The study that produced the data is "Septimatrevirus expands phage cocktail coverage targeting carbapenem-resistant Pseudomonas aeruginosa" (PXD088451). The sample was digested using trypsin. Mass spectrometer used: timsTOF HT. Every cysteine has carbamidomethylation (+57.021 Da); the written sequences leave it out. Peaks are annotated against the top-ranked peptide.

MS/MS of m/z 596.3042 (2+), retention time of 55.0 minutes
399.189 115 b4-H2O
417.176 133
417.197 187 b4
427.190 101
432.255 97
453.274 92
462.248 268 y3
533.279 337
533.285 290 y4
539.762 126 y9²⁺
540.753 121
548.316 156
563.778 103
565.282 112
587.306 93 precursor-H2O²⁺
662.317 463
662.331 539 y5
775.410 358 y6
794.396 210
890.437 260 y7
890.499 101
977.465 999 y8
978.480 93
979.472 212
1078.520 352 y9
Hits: {"ITSDLEATWR": "99%"}
Calculated monoisotopic mass: 1190.5932 Da
Precursor error: +0.6 ppm
Intensity explained: 61%
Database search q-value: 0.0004
Neutral mass: 1190.594 Da
Order not fixed by the main ion series: T8-R10